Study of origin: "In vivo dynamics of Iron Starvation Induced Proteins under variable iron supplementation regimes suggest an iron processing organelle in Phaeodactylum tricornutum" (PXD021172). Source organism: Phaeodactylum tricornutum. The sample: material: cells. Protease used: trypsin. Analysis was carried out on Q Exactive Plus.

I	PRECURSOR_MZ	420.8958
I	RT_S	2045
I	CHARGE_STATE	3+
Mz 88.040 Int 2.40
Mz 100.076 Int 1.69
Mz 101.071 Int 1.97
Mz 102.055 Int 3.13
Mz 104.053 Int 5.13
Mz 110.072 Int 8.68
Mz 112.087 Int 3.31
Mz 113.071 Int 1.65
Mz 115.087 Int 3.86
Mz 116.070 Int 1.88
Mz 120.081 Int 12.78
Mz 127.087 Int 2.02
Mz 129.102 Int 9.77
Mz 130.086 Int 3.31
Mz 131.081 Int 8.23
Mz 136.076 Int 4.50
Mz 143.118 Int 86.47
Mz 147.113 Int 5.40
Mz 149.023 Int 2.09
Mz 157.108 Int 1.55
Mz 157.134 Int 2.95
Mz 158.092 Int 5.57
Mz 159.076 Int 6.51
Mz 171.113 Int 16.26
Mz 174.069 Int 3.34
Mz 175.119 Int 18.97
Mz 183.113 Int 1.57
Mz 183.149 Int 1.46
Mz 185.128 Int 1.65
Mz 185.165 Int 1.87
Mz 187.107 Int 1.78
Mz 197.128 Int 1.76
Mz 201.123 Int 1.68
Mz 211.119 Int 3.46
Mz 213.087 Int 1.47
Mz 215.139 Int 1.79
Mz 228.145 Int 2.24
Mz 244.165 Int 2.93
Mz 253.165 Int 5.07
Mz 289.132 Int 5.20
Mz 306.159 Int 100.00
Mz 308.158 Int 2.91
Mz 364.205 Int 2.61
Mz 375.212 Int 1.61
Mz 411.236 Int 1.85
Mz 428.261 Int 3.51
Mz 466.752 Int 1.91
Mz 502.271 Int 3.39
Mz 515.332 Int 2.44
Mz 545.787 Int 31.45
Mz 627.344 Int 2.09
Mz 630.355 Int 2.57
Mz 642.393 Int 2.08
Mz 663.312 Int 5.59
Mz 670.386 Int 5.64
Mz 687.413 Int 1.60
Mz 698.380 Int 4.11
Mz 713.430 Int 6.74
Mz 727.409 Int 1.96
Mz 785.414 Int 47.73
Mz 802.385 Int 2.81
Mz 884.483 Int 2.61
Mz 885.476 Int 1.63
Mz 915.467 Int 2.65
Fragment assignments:
mz,ion
88.040,D immonium
102.055,E immonium
104.053,M immonium
112.087,R-NH3 immonium
131.081,int SA-CO
143.118,a2
157.108,y1-H2O
157.134,int AL-CO
158.092,y1-NH3
159.076,int SA
171.113,b2
175.119,y1
185.128,int AL
187.107,int VS
289.132,y2-NH3
306.159,y2
428.261,int SALR
466.752,y7²⁺
502.271,y8²⁺
545.787,y9²⁺
663.312,y5
802.385,y6-NH3
915.467,y7-NH3
Ranked matches:
* AVSALRLEDMR, probability 0.99
Modified residues: none | Chemical formula: C52H93N17O17S | Monoisotopic mass: 1259.6656 Da | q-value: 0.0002 | From protein: Ribulose bisphosphate carboxylase large chain (rbcL, Q9TK52) | Protein positions: 133-143 | Protein's organism: Phaeodactylum tricornutum | Measured neutral mass: 1259.666 Da